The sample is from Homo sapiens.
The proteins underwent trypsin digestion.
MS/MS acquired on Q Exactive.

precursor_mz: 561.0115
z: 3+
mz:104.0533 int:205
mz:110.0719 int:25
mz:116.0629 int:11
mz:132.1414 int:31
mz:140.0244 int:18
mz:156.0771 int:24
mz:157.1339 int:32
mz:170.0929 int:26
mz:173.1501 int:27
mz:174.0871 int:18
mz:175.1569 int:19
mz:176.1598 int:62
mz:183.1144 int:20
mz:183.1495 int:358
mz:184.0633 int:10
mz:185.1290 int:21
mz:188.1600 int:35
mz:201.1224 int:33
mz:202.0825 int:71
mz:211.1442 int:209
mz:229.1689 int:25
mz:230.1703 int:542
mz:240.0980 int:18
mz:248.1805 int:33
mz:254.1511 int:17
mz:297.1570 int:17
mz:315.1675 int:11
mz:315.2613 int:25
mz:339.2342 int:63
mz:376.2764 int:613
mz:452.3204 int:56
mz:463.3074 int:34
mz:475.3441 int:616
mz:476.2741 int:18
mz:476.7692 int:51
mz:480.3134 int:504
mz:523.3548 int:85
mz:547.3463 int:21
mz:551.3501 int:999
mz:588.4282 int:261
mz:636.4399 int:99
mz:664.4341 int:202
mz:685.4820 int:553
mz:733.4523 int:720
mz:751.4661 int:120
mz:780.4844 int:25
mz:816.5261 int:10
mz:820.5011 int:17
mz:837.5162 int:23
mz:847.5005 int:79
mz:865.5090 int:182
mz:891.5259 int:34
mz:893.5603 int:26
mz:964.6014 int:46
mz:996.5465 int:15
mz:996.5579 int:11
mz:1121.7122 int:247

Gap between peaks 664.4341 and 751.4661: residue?
The step is 87.0320; serine (S) has residue mass 87.0320 and matches it.

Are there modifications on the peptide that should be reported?
Yes. Modification list: a TMT 6/10/11-plex tag on the N-terminus and a TMT 6/10/11-plex tag on K11.

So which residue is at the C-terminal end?
K (lysine).

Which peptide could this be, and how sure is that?
(tmt)-HLAISNMPLVK(tmt) (confidence 99%)

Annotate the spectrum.
376.2764 = y1 | 475.3441 = y2 | 588.4282 = y3 | 685.4820 = y4 | 816.5261 = y5 | 480.3134 = b2 | 551.3501 = b3 | 664.4341 = b4 | 751.4661 = b5 | 865.5090 = b6 | 996.5465 = b7 | 733.4523 = b5-H2O | 847.5005 = b6-H2O | 339.2342 = a1 | 452.3204 = a2 | 523.3548 = a3 | 636.4399 = a4 | 837.5162 = a6 | 157.1339 = internal LA-CO | 174.0871 = internal SN-CO | 183.1144 = internal IS-H2O | 183.1495 = internal PL-CO | 185.1290 = internal LA | 201.1224 = internal IS | 202.0825 = internal SN | 211.1442 = internal PL | 297.1570 = internal ISN-H2O | 315.1675 = internal ISN | 104.0533 = Imm-M | 110.0719 = Imm-H | 230.1703 = whole tag

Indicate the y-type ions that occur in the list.
y1, y2, y3, y4 and y5.

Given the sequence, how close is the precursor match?
Compared with the calculated m/z (561.0127), the error amounts to -2.1 ppm.

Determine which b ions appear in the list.
b2, b3, b4, b5, b6 and b7.

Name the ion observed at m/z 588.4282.
Assignment for m/z 588.4282: y3, i.e. the last 3 residues (LVK), charge 1+.